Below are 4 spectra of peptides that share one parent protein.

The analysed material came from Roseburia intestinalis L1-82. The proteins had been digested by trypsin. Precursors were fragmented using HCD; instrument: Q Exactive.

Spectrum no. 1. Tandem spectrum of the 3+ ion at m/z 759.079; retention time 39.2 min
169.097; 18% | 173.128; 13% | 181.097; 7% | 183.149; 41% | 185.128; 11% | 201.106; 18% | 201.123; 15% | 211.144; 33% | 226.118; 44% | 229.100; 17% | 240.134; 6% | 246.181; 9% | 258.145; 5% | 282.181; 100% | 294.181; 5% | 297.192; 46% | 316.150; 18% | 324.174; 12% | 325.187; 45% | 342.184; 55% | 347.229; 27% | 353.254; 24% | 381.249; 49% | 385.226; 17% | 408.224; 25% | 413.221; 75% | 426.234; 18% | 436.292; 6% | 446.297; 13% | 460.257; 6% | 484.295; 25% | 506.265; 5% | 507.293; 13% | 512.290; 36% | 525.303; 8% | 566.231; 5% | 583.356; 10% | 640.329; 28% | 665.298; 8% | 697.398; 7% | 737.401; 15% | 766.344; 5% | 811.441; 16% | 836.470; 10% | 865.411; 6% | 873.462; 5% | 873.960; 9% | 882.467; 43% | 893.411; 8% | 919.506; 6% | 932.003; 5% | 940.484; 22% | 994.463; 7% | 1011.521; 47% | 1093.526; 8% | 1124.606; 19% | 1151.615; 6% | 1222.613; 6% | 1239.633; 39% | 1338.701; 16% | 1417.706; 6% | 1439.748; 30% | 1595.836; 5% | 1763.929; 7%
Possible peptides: {"MPIAVPAGVTVDIAENNHVTVK": 0.99}
Marked peaks:
169.097; 18% <internal-PA> | 173.128; 13% <internal-VT-CO> | 181.097; 7% <?> | 183.149; 41% <internal-PI-CO> | 185.128; 11% <internal-IA> | 201.106; 18% <a2+> | 201.123; 15% <internal-VT> | 211.144; 33% <internal-PI> | 226.118; 44% <internal-PAG> | 229.100; 17% <b2+> | 240.134; 6% <internal-GVT-H2O> | 246.181; 9% <y2+> | 258.145; 5% <internal-GVT> | 282.181; 100% <internal-PIA> | 294.181; 5% <?> | 297.192; 46% <?> | 316.150; 18% <internal-TVD> | 324.174; 12% <b3-H2O+> | 325.187; 45% <internal-VPAG> | 342.184; 55% <b3+> | 347.229; 27% <y3+> | 353.254; 24% <?> | 381.249; 49% <internal-PIAV> | 385.226; 17% <a4+> | 408.224; 25% <?> | 413.221; 75% <b4+> | 426.234; 18% <internal-PAGVT> | 436.292; 6% <?> | 446.297; 13% <y4+> | 460.257; 6% <?> | 484.295; 25% <a5+> | 506.265; 5% <y9++> | 507.293; 13% <?> | 512.290; 36% <b5+> | 525.303; 8% <internal-PAGVTV> | 566.231; 5% <?> | 583.356; 10% <y5+> | 640.329; 28% <?> | 665.298; 8% <?> | 697.398; 7% <y6+> | 737.401; 15% <b8+> | 766.344; 5% <?> | 811.441; 16% <y7+> | 836.470; 10% <b9+> | 865.411; 6% <?> | 873.462; 5% <y17-H2O++> | 873.960; 9% <y17-NH3++> | 882.467; 43% <y17++> | 893.411; 8% <?> | 919.506; 6% <b10-H2O+> | 932.003; 5% <y18++> | 940.484; 22% <y8+> | 994.463; 7% <?> | 1011.521; 47% <y9+> | 1093.526; 8% <?> | 1124.606; 19% <y10+> | 1151.615; 6% <b12+> | 1222.613; 6% <y11-NH3+> | 1239.633; 39% <y11+> | 1338.701; 16% <y12+> | 1417.706; 6% <?> | 1439.748; 30% <y13+> | 1595.836; 5% <y15+> | 1763.929; 7% <y17+>

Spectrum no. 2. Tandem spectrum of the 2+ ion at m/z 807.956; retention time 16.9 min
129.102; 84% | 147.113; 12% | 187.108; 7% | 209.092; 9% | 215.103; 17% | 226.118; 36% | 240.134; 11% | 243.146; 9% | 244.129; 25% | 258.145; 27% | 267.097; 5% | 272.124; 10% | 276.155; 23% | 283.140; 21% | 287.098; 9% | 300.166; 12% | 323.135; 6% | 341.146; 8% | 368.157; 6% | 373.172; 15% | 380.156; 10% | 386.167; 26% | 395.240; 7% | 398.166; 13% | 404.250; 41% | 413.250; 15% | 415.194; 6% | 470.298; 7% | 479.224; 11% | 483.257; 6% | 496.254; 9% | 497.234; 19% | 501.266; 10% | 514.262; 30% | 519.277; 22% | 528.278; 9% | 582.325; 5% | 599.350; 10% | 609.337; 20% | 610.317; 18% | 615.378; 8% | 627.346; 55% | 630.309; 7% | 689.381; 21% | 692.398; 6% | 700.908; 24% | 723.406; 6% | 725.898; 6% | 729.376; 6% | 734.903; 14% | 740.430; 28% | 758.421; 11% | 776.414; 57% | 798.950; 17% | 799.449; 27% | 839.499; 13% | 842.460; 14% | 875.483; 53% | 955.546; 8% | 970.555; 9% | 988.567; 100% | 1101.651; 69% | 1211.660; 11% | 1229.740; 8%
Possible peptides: {"VDGNKIIVSGIDKEK": 0.99}
Marked peaks:
129.102; 84% <y1-H2O+> | 147.113; 12% <y1+> | 187.108; 7% <a2+> | 209.092; 9% <?> | 215.103; 17% <b2+> | 226.118; 36% <?> | 240.134; 11% <?> | 243.146; 9% <internal-NK> | 244.129; 25% <a3+> | 258.145; 27% <y2-H2O+> | 267.097; 5% <?> | 272.124; 10% <b3+> | 276.155; 23% <y2+> | 283.140; 21% <?> | 287.098; 9% <internal-DGN> | 300.166; 12% <internal-GNK> | 323.135; 6% <?> | 341.146; 8% <?> | 368.157; 6% <b4-H2O+> | 373.172; 15% <internal-DKE> | 380.156; 10% <?> | 386.167; 26% <b4+> | 395.240; 7% <?> | 398.166; 13% <?> | 404.250; 41% <y3+> | 413.250; 15% <internal-GNKI> | 415.194; 6% <internal-DGNK> | 470.298; 7% <?> | 479.224; 11% <?> | 483.257; 6% <?> | 496.254; 9% <b5-H2O+> | 497.234; 19% <b5-NH3+> | 501.266; 10% <y4-H2O+> | 514.262; 30% <b5+> | 519.277; 22% <y4+> | 528.278; 9% <?> | 582.325; 5% <?> | 599.350; 10% <a6+> | 609.337; 20% <b6-H2O+> | 610.317; 18% <b6-NH3+> | 615.378; 8% <y11++> | 627.346; 55% <b6+> | 630.309; 7% <?> | 689.381; 21% <y6+> | 692.398; 6% <y13-NH3++> | 700.908; 24% <y13++> | 723.406; 6% <b7-NH3+> | 725.898; 6% <b14-H2O++> | 729.376; 6% <?> | 734.903; 14% <b14++> | 740.430; 28% <b7+> | 758.421; 11% <y14++> | 776.414; 57% <y7+> | 798.950; 17% <prec-H2O++> | 799.449; 27% <prec-NH3++> | 839.499; 13% <b8+> | 842.460; 14% <?> | 875.483; 53% <y8+> | 955.546; 8% <?> | 970.555; 9% <y9-H2O+> | 988.567; 100% <y9+> | 1101.651; 69% <y10+> | 1211.660; 11% <b12+> | 1229.740; 8% <y11+>

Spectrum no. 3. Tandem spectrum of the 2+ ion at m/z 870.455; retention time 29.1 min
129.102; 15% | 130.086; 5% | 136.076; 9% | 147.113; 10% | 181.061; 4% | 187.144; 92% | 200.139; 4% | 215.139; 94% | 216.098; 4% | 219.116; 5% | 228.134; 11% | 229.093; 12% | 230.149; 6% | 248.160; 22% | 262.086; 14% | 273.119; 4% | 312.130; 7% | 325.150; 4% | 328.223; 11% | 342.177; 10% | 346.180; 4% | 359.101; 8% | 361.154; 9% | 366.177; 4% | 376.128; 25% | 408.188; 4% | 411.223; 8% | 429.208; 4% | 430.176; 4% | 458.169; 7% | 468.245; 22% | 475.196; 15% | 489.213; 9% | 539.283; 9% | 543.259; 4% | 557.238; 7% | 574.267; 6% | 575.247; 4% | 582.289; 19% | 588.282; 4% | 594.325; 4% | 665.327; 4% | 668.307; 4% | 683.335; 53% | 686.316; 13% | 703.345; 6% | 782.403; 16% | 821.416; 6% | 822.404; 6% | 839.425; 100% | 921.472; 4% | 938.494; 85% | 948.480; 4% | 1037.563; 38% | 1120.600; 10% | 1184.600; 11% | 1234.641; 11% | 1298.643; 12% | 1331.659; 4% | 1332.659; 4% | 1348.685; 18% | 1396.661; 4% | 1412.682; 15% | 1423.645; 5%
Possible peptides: {"TLINNM(ox)VVGVTNGYTK": 0.99}
Marked peaks:
129.102; 15% <y1-H2O+> | 130.086; 5% <y1-NH3+> | 136.076; 9% <Imm-Y> | 147.113; 10% <y1+> | 181.061; 4% <?> | 187.144; 92% <a2+> | 200.139; 4% <internal-IN-CO> | 215.139; 94% <b2+> | 216.098; 4% <internal-TN> | 219.116; 5% <?> | 228.134; 11% <internal-IN> | 229.093; 12% <internal-NN> | 230.149; 6% <y2-H2O+> | 248.160; 22% <y2+> | 262.086; 14% <internal-NM(ox)> | 273.119; 4% <internal-TNG> | 312.130; 7% <?> | 325.150; 4% <?> | 328.223; 11% <b3+> | 342.177; 10% <internal-INN> | 346.180; 4% <internal-M(ox)VV> | 359.101; 8% <?> | 361.154; 9% <internal-NM(ox)V> | 366.177; 4% <?> | 376.128; 25% <internal-NNM(ox)> | 408.188; 4% <?> | 411.223; 8% <y3+> | 429.208; 4% <?> | 430.176; 4% <?> | 458.169; 7% <?> | 468.245; 22% <y4+> | 475.196; 15% <internal-NNM(ox)V> | 489.213; 9% <internal-INNM(ox)> | 539.283; 9% <b5-NH3+> | 543.259; 4% <?> | 557.238; 7% <?> | 574.267; 6% <?> | 575.247; 4% <?> | 582.289; 19% <y5+> | 588.282; 4% <?> | 594.325; 4% <?> | 665.327; 4% <y6-H2O+> | 668.307; 4% <?> | 683.335; 53% <y6+> | 686.316; 13% <b6-NH3+> | 703.345; 6% <b6+> | 782.403; 16% <y7+> | 821.416; 6% <y8-H2O+> | 822.404; 6% <y8-NH3+> | 839.425; 100% <y8+> | 921.472; 4% <y9-NH3+> | 938.494; 85% <y9+> | 948.480; 4% <?> | 1037.563; 38% <y10+> | 1120.600; 10% <y11-CH4SO+> | 1184.600; 11% <y11+> | 1234.641; 11% <y12-CH4SO+> | 1298.643; 12% <y12+> | 1331.659; 4% <?> | 1332.659; 4% <?> | 1348.685; 18% <y13-CH4SO+> | 1396.661; 4% <?> | 1412.682; 15% <y13+> | 1423.645; 5% <?>

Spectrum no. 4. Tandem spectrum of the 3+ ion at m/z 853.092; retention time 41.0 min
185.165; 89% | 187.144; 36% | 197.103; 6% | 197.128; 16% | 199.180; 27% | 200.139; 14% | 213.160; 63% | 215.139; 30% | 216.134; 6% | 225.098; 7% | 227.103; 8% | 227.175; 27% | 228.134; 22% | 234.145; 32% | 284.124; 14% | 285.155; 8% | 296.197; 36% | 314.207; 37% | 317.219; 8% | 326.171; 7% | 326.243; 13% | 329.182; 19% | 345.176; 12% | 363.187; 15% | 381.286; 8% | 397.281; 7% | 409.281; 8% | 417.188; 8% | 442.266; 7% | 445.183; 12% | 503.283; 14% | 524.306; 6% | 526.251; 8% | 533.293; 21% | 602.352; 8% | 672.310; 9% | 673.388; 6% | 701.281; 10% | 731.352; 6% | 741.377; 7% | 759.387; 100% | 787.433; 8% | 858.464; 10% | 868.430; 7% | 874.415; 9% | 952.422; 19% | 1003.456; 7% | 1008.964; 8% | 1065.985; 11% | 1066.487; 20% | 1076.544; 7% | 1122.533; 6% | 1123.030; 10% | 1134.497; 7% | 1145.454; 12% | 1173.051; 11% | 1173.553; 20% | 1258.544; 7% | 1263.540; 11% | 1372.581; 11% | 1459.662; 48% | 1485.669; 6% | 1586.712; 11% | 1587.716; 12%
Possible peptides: {"VLTLNLGYSHPVEMEDPEGLESK": 0.99}
Marked peaks:
185.165; 89% <a2+> | 187.144; 36% <internal-LT-CO> | 197.103; 6% <internal-SH-CO> | 197.128; 16% <internal-PV> | 199.180; 27% <?> | 200.139; 14% <internal-LN-CO> | 213.160; 63% <b2+> | 215.139; 30% <internal-LT> | 216.134; 6% <y2-H2O+> | 225.098; 7% <internal-SH> | 227.103; 8% <internal-PE> | 227.175; 27% <?> | 228.134; 22% <internal-LN> | 234.145; 32% <y2+> | 284.124; 14% <internal-PEG> | 285.155; 8% <internal-NLG> | 296.197; 36% <b3-H2O+> | 314.207; 37% <b3+> | 317.219; 8% <?> | 326.171; 7% <internal-PVE> | 326.243; 13% <?> | 329.182; 19% <internal-TLN> | 345.176; 12% <y3-H2O+> | 363.187; 15% <y3+> | 381.286; 8% <?> | 397.281; 7% <?> | 409.281; 8% <b4-H2O+> | 417.188; 8% <?> | 442.266; 7% <internal-LTLN> | 445.183; 12% <internal-GYSH> | 503.283; 14% <?> | 524.306; 6% <b5-NH3+> | 526.251; 8% <internal-PEGLE> | 533.293; 21% <y5+> | 602.352; 8% <?> | 672.310; 9% <?> | 673.388; 6% <?> | 701.281; 10% <internal-PVEMED> | 731.352; 6% <?> | 741.377; 7% <y7-H2O+> | 759.387; 100% <y7+> | 787.433; 8% <?> | 858.464; 10% <?> | 868.430; 7% <?> | 874.415; 9% <y8+> | 952.422; 19% <y17++> | 1003.456; 7% <y9+> | 1008.964; 8% <y18++> | 1065.985; 11% <y19++> | 1066.487; 20% <y19++ iso1> | 1076.544; 7% <?> | 1122.533; 6% <y20++> | 1123.030; 10% <y20++ iso1> | 1134.497; 7% <y10+> | 1145.454; 12% <?> | 1173.051; 11% <y21++> | 1173.553; 20% <y21++ iso1> | 1258.544; 7% <?> | 1263.540; 11% <y11+> | 1372.581; 11% <?> | 1459.662; 48% <y13+> | 1485.669; 6% <?> | 1586.712; 11% <?> | 1587.716; 12% <?>

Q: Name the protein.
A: Large ribosomal subunit protein uL6 (rplF, A0AAQ2UDQ9).

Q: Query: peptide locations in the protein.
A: MPIAVPAGVTVDIAENNHVTVK (7-28), TLINNMVVGVTNGYTK (71-86), VLTLNLGYSHPVEMEDPEGLESK (103-125), VDGNKIIVSGIDKEK (126-140).

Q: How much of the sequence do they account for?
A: They cover 42% of the protein, 76 of its 179 residues.